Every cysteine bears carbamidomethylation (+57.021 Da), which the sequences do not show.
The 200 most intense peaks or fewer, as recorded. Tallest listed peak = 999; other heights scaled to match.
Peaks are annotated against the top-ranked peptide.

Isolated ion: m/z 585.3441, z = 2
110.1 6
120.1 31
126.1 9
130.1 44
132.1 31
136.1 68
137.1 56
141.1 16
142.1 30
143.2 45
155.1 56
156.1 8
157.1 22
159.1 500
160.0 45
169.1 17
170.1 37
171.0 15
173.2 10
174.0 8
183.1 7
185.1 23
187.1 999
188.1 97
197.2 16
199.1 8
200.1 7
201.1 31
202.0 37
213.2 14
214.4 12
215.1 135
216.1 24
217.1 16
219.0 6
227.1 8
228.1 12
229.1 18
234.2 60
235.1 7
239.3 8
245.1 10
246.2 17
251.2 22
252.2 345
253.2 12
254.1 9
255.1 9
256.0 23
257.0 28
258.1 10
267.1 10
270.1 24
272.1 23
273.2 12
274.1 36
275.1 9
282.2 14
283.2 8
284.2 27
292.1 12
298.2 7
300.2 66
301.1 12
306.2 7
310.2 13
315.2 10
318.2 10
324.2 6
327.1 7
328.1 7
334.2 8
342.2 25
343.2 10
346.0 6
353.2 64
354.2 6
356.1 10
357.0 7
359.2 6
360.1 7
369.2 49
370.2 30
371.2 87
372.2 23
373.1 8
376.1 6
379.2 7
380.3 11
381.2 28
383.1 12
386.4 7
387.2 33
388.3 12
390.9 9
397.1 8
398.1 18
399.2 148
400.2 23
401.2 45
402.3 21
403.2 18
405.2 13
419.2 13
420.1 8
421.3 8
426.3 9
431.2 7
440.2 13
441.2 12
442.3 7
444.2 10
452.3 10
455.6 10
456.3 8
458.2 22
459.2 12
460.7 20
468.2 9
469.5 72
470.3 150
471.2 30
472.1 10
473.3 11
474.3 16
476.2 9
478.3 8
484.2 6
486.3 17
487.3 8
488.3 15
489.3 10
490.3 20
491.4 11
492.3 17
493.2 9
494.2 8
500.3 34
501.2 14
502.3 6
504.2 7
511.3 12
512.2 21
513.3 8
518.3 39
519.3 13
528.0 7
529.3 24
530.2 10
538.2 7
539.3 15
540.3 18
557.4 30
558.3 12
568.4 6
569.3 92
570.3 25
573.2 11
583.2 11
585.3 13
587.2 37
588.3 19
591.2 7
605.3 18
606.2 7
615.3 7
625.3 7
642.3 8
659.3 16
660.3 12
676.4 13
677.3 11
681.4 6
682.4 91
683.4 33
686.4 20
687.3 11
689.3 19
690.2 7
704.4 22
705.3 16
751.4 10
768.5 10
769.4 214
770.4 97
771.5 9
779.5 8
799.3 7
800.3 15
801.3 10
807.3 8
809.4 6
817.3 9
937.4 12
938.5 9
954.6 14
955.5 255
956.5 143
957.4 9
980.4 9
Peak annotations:
y1 155.1
y2 252.2
y3 399.2
y4 470.3
y5 569.3
y6 682.4
y7 769.4
y8 955.5
b2 215.1
b3 401.2
y2-H2O 234.2
y3-H2O 381.2
a2 187.1
imm(F) 120.1
imm(W) 159.1
y3 13C 400.2
y4 13C 471.2
y5 13C 570.3
y6 13C 683.4
y7 13C 770.4
y8 13C 956.5
Call: TLWSLVAFPK[Label:13C(6)15N(2)] (99%)
Molecular formula: C52[13C]6H88N10[15N]2O13; Precursor mass error: +0.1 ppm; Matched intensity: 54%; Protein match: Cullin-5 (CUL5, Q93034); Residues: 633-642; Taxon: Homo sapiens

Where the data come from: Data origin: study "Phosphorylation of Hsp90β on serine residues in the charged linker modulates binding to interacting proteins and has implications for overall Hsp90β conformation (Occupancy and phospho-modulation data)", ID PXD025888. The origin of the sample is Homo sapiens. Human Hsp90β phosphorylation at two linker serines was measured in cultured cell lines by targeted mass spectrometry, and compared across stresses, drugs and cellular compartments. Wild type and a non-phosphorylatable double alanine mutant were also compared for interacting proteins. Acquired on Orbitrap Fusion. MS2 resolution: low (0.5 m/z tolerance).